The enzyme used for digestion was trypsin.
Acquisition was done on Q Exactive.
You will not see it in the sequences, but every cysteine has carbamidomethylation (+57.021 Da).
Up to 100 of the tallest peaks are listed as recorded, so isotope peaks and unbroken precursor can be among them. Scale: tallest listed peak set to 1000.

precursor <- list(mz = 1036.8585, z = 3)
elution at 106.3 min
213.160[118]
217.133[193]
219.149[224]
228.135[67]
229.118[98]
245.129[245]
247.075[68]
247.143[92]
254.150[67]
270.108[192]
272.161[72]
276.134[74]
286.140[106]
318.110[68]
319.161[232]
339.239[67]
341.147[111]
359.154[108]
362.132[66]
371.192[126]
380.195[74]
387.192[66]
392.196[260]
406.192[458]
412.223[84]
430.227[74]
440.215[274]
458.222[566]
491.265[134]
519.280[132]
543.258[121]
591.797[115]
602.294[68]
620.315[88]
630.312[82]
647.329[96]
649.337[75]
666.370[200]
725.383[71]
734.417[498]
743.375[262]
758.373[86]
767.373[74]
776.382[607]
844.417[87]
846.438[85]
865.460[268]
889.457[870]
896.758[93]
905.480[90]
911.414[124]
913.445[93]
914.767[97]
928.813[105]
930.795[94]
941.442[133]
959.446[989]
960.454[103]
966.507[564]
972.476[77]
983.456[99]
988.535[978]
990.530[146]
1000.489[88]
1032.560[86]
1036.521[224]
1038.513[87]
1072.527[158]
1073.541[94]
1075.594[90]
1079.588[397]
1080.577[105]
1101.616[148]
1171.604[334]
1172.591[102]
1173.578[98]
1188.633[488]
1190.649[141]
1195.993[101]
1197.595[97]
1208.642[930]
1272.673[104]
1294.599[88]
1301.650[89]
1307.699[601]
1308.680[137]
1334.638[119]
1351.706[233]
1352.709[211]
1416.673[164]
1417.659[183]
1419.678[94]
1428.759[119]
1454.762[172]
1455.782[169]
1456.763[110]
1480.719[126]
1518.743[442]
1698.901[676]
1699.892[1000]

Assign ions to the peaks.
319.161	y3
406.192	y4
519.280	y5
647.329	y6
776.382	y7
889.457	y8
988.535	y9
1101.616	y10
1188.633	y11
1351.706	y12
286.140	b3
387.192	b4
458.222	b5
1000.489	b10
1301.650	b13
1416.673	b14
630.312	y6-NH3
758.373	y7-H2O
1171.604	y11-NH3
440.215	b5-H2O
983.456	b10-NH3
430.227	a5
972.476	a10
359.154	int. GETA
371.192	int. IEQ
380.195	int. APPN
543.258	int. PPNAY
1352.709	y12 iso1

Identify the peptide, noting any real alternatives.
  VGETAPPNAYTVTDLVEYSIVIEQLSDGK [secure]
Probable second peptide in the scan: VFQPFFVELTMPYSVIR (2+, m/z 1037.05): b2 247.143, y6 734.417, b7 865.460, y8 966.507, y9 1079.588, b10 1208.642, y11 1307.699, y14 1698.901